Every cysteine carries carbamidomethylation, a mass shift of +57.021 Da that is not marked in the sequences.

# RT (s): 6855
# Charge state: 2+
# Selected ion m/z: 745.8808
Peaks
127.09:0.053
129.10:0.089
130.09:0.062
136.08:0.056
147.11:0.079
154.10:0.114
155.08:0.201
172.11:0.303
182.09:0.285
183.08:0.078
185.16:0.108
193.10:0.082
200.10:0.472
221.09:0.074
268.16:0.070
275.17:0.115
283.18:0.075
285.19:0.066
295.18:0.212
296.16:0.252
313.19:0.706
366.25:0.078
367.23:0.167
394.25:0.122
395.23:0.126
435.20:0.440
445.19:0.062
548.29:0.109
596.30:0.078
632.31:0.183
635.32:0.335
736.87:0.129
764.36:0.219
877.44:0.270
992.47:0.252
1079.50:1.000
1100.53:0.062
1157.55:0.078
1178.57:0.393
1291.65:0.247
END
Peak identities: y1-H2O = 129.10, y1-NH3 = 130.09, y1 = 147.11, a2 = 172.11, b2-H2O = 182.09, b2-NH3 = 183.08, b2 = 200.10, y3 = 275.17, a3 = 285.19, b3-H2O = 295.18, b3-NH3 = 296.16, b3 = 313.19, b4-H2O = 394.25, b4-NH3 = 395.23, y4 = 435.20, internal SDLE = 445.19, y5 = 548.29, b6-H2O = 596.30, y6 = 635.32, precursor-H2O++ = 736.87, y7 = 764.36, y8 = 877.44, y9 = 992.47, y10 = 1079.50, y11 = 1178.57, y12 = 1291.65
Suggested sequence: QALVSDLESICGAK
Probability correct: 99%
Competing matches: none found
Elemental formula: C62H107N17O23S
Monoisotopic mass: 1489.7446 Da
Precursor mass error: +1.6 ppm
Intensity explained: 82%
Bonds covered: 11 of 13
Protein: Tripartite motif-containing protein 3 (Trim3, Q9R1R2)
Organism: Mus musculus
Precursor neutral mass: 1489.747 Da

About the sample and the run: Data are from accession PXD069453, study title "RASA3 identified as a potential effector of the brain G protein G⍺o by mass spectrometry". The sample originates from Mus musculus. Conditions of this sample: material: whole brain lysate immunoprecipitate; treatment: control IgG IP; extract: gel plug in-gel tryptic digest. Digested with trypsin. MS used: Q Exactive Plus.